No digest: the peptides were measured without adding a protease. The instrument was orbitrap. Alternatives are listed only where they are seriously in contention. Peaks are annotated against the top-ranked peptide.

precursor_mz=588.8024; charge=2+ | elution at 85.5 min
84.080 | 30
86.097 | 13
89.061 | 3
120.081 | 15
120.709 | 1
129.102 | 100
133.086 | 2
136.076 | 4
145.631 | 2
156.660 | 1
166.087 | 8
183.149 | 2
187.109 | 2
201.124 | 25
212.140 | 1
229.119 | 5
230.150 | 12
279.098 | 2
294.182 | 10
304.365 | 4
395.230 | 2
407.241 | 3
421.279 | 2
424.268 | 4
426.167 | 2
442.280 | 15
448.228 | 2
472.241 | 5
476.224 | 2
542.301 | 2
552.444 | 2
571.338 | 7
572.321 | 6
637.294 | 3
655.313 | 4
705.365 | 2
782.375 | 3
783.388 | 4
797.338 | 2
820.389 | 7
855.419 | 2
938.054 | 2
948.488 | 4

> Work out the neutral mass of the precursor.
1175.590 Da; that is (m/z − 1.00728) times 2.

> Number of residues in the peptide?
Length: 9 residues.

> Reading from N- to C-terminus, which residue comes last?
F, that is, phenylalanine.

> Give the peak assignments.
Imm-K-NH3 84.080, Imm-L/I 86.097, Imm-F 120.081, Imm-Y 136.076, y1 166.087, a2 201.124, b2 229.119, y2 294.182, y3 395.230, internal DYF 426.167, b4 472.241, y4 542.301, y5 705.365, b6 782.375, y6 820.389, y7 948.488

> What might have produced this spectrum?
DLKDYFTKF (almost certain)

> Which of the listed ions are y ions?
y1, y2, y3, y4, y5, y6 and y7.